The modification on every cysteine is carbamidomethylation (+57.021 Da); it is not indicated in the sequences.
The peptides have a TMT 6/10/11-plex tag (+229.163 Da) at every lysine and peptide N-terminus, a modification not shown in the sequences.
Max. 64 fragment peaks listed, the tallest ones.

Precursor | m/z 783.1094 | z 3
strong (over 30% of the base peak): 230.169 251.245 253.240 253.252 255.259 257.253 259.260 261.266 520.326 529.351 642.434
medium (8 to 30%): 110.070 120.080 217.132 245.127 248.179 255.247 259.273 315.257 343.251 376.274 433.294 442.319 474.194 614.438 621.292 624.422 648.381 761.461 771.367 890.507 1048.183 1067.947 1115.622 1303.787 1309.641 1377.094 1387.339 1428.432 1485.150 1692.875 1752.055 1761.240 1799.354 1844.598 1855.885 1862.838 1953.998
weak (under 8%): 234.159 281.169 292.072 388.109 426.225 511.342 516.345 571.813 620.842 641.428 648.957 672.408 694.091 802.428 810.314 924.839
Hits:
* IVSLPFNDLQTELQSGK - 99%
PTMs: only the fixed ones | Chemical formula: C100[13C]8H177N23[15N]2O32 | Precursor mass error: -5.8 ppm | Backbone bonds with an ion: 11 of 16 | From protein: fatty acid amide hydrolase (MGAL_10B052850, A0A8B6CGZ5) | Observed mass: 2346.306 Da | Order taken from the database: P5-D8, L9-T11
Fragment matches:
imm F	120.080
whole tag	230.169
a1	315.257
b1	343.251
y1	376.274
y2	433.294
b2	442.319
PFND internal	474.194
b3-H2O	511.342
y3	520.326
b3	529.351
a4	614.438
b4-H2O	624.422
b4	642.434
y4	648.381
y5	761.461
y6	890.507
b8	1115.622

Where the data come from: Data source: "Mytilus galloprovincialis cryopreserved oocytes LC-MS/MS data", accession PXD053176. This sample is of Mytilus galloprovincialis origin. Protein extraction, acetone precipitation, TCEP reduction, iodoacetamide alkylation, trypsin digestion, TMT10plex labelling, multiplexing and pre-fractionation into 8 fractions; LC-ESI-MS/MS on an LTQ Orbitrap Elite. Recorded for this sample: material: oocytes; multiplexed conditions: seawater control, DMSO 1.5 M, ethylene glycol 1.5 M, each cryoprotectant with flash freezing or monitored slow freezing; fraction: 7. Proteins were digested with trypsin. Instrument of acquisition: LTQ Orbitrap Elite.